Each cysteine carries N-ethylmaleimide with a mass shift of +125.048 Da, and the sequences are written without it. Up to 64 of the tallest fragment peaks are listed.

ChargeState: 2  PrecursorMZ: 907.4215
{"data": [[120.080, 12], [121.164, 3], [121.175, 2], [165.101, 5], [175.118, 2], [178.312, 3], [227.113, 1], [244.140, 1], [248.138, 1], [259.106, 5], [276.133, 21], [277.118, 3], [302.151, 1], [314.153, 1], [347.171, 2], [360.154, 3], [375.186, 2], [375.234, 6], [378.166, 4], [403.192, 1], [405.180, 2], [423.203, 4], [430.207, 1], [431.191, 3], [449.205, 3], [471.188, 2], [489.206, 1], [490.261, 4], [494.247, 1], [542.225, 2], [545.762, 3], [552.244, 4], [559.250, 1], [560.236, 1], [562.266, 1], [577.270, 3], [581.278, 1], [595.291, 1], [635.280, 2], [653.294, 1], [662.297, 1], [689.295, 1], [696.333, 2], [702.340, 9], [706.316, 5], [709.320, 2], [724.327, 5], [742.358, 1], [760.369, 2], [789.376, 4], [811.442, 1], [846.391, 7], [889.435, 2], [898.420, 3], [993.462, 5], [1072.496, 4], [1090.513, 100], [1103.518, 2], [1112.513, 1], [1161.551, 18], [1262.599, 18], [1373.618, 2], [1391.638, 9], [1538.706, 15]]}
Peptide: FQFETAPFGSPDDSLR
Est. probability: 0.99
Not ruled out: none close
Modifications: none
Share of listed intensity explained: 84%
Cleavages seen: 12 of 15
Residues the ladder does not order: F1-Q2, P11-D12, S14-L15
Fragment ions:
120.080 immonium F
175.118 y1
248.138 a2
259.106 b2-NH3
276.133 b2
277.118 internal-FE
302.151 internal-PFG
360.154 internal-FET-H2O
375.234 y3
378.166 internal-FET
423.203 b3
449.205 internal-FETA
490.261 y4
545.762 y10^2
552.244 b4
581.278 y11^2
635.280 b5-H2O
653.294 b5
696.333 y13^2
702.340 y6
706.316 b6-H2O
724.327 b6
789.376 y7
846.391 y8
898.420 precursor-H2O^2
993.462 y9
1072.496 y10-H2O
1090.513 y10
1112.513 b10
1161.551 y11
1262.599 y12
1373.618 y13-H2O
1391.638 y13
1538.706 y14

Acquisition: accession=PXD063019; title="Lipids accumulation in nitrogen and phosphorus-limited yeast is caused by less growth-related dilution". The study's record names Yarrowia lipolytica and Rhodotorula toruloides. Conditions of this sample: strain: IFO0880; material: cells; method: label-free data-dependent acquisition, Orbitrap Fusion Lumos. The proteins underwent trypsin digestion. The fragments were produced by HCD.